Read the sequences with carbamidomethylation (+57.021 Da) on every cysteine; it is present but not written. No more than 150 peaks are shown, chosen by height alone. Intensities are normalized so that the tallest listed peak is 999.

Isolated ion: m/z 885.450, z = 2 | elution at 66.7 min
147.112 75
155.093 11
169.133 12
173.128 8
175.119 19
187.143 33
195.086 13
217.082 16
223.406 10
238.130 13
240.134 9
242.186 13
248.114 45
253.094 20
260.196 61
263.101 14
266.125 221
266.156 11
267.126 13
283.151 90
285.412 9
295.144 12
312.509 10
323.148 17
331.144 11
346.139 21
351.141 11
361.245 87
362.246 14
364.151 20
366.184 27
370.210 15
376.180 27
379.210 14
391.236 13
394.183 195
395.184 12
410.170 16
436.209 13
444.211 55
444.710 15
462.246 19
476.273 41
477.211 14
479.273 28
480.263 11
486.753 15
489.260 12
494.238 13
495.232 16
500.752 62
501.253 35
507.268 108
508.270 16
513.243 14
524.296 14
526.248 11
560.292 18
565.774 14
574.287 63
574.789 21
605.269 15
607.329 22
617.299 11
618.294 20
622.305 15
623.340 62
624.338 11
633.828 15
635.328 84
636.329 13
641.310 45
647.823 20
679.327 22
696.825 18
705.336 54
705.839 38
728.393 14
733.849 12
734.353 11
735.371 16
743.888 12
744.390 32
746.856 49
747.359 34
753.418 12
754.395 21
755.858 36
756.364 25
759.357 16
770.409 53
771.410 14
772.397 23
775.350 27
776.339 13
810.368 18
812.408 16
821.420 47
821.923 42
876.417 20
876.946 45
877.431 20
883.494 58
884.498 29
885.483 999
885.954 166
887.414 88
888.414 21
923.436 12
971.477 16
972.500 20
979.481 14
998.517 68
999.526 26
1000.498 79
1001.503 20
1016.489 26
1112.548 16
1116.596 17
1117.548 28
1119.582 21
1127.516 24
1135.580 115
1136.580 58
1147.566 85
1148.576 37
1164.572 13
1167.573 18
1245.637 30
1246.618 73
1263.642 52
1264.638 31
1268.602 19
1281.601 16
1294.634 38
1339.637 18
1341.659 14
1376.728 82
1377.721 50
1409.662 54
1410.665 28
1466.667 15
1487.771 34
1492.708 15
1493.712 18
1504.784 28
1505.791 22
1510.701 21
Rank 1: AGHQLQHDLFFDTLK
ID confidence: confident, 99%
PTMs: none
Molecular formula: C81H120N22O23
Intensity explained: 60%
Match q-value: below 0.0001
Taxon: Homo sapiens
Neutral mass: 1768.885 Da
Residues whose order the peaks leave open: A1-G2
Peaks accounted for: y1 = 147.112; int. GH = 195.086; int. DT = 217.082; a3 = 238.130; y2-H2O = 242.186; b3-H2O = 248.114; int. HD = 253.094; y2 = 260.196; int. FD = 263.101; b3 = 266.125; b3 iso1 = 267.126; int. FF = 295.144; int. GHQ = 323.148; int. FDT-H2O = 346.139; y3 = 361.245; y3 iso1 = 362.246; int. FDT = 364.151; int. QLQ = 370.210; int. HQL = 379.210; b4 = 394.183; b4 iso1 = 395.184; int. FFD = 410.170; b8²⁺ = 444.211; b8²⁺ iso1 = 444.710; y4 = 476.273; a5 = 479.273; b5-H2O = 489.260; int. LQHD = 494.238; b9²⁺ = 500.752; b9²⁺ iso1 = 501.253; b5 = 507.268; b5 iso1 = 508.270; int. HDLF = 513.243; b10-NH3²⁺ = 565.774; b10²⁺ = 574.287; b10²⁺ iso1 = 574.789; a6 = 607.329; b6-NH3 = 618.294; y5 = 623.340; y5 iso1 = 624.338; b6 = 635.328; b6 iso1 = 636.329; b11²⁺ = 647.823; b12-NH3²⁺ = 696.825; b12²⁺ = 705.336; b12²⁺ iso1 = 705.839; y12-H2O²⁺ = 743.888; b13-H2O²⁺ = 746.856; b13-H2O²⁺ iso1 = 747.359; b13²⁺ = 755.858; b13²⁺ iso1 = 756.364; y6 = 770.409; y6 iso1 = 771.410; b14²⁺ = 812.408; y13²⁺ = 821.420; y13²⁺ iso1 = 821.923; p-NH3²⁺ = 876.946; y7 = 883.494; y7 iso1 = 884.498; b8 = 887.414; b8 iso1 = 888.414; a9 = 972.500; y8 = 998.517; y8 iso1 = 999.526; b9 = 1000.498; b9 iso1 = 1001.503; y9 = 1135.580; y9 iso1 = 1136.580; b10 = 1147.566; b10 iso1 = 1148.576; y10-H2O = 1245.637; y10-NH3 = 1246.618; y10 = 1263.642; y10 iso1 = 1264.638; b11 = 1294.634; y11 = 1376.728; y11 iso1 = 1377.721; b12 = 1409.662; b12 iso1 = 1410.665; y12-NH3 = 1487.771; b13-H2O = 1492.708; b13-H2O iso1 = 1493.712; y12 = 1504.784; y12 iso1 = 1505.791; b13 = 1510.701

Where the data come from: Organism: Homo sapiens. Experimental condition: material: retinal pigment epithelium, organelle-enriched fraction; clinical group: no AMD (Minnesota Grading System stage 1). Protease for the digest: trypsin. Tandem mass spectra were obtained on Orbitrap Fusion Lumos.